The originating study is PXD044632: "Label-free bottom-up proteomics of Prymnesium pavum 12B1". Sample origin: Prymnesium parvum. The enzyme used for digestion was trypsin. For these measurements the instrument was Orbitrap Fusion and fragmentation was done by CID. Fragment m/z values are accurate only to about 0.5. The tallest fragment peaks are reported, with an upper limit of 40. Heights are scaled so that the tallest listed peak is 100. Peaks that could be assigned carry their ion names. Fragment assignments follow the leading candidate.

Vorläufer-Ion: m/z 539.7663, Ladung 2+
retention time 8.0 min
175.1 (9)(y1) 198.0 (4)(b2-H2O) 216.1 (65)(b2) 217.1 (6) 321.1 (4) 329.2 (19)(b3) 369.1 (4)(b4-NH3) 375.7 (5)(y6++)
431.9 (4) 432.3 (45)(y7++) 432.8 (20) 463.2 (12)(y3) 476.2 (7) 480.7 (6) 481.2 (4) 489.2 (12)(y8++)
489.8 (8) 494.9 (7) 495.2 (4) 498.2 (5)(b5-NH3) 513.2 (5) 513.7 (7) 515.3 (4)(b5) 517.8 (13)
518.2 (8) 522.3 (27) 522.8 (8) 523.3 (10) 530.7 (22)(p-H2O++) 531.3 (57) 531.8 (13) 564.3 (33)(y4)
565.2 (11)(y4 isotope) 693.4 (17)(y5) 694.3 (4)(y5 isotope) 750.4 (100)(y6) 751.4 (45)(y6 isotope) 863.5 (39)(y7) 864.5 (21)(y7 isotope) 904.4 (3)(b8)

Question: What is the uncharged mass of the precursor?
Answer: 1077.518 Da, i.e. (m/z − 1.00728) × 2.

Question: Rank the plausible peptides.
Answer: TNLGETC(+57.02)KR - 0.99

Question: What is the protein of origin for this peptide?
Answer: GH16 domain-containing protein (AB1Y20_021127, A0AB34JIR1), residues 349 to 357.

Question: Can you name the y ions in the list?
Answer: y1, y3, y4, y5, y6, y7 and y8.